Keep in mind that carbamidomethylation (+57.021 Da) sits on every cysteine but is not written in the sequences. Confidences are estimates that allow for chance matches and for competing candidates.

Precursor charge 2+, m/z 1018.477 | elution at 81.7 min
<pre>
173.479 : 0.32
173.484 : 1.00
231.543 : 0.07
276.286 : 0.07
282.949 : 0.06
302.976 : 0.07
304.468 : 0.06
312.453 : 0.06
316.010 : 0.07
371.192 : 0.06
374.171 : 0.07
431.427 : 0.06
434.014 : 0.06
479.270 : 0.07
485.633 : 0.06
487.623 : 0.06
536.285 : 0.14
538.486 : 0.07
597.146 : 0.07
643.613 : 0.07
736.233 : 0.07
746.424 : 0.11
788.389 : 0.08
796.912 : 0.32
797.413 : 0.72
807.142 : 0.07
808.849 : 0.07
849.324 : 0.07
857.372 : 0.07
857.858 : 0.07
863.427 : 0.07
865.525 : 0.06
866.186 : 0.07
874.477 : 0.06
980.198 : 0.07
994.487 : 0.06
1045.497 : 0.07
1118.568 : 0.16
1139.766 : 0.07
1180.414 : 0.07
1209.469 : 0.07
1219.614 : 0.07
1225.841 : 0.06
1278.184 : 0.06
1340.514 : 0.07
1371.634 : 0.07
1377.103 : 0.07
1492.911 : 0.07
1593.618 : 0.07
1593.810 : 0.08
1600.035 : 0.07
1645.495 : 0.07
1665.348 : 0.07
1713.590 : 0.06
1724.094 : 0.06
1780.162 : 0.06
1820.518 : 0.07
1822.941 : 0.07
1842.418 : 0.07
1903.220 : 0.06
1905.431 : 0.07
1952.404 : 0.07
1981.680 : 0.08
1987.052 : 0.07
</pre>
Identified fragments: 536.285 -> y4, 746.424 -> y6 +PI, 874.477 -> y7 +Q, 1118.568 -> y9 +PM[+15.9949], 1219.614 -> y10 +T
ID: AQDEPFETPM[+15.9949]QPITM[+15.9949]LR (0.90)
Formula: C87H138N22O30S2
Intensity explained: 8%
Cleavages seen: 5 of 16
Stretches of unproven order: A1-E7, P9-M10, P12-I13, T14-R17

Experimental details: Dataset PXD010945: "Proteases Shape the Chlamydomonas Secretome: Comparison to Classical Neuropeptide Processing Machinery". Sample: Chlamydomonas reinhardtii. Sample details: material: soluble secretome of mating gametes; extract: SDS-PAGE gel slice, tryptic digest. enzyme=trypsin. Fragment spectra were generated by HCD and measured on Orbitrap Fusion.